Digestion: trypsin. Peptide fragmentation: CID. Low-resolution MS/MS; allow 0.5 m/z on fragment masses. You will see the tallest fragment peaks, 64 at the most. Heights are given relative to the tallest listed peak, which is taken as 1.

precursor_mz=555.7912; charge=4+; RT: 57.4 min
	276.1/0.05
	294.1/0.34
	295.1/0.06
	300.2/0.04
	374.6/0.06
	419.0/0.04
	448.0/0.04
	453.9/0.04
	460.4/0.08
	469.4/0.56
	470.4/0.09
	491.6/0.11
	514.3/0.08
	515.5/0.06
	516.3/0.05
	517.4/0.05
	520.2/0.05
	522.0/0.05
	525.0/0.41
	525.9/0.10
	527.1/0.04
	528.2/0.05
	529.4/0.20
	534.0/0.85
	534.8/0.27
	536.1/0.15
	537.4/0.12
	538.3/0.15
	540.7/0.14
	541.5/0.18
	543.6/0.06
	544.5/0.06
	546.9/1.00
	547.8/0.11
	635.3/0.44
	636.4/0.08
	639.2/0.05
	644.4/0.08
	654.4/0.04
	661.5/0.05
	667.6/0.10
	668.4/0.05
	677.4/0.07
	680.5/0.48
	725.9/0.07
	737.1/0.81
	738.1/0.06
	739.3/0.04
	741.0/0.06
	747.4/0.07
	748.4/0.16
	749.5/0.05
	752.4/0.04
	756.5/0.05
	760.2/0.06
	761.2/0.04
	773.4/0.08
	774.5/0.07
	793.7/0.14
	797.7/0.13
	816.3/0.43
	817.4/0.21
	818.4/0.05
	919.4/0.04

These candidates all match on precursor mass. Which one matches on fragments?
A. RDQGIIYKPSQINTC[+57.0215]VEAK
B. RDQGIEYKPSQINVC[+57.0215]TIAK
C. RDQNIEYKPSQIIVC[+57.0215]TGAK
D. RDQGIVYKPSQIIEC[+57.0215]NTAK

Candidate C. Matching b and y ions: 2 for A, 5 for B, 17 for C and 6 for D.

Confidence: 99%
Fragment matches: 536.1 -> y5 | 635.3 -> y6 +V | 748.4 -> y7 +I | 797.7 -> y14^2 | 514.3 -> b4 | 919.4 -> b7 +IEY | 680.5 -> b11^2 | 737.1 -> b12^2 +I | 491.6 -> b12^3 | 793.7 -> b13^2 +I | 529.4 -> b13^3 | 636.4 -> y6 iso1 | 749.5 -> y7 iso1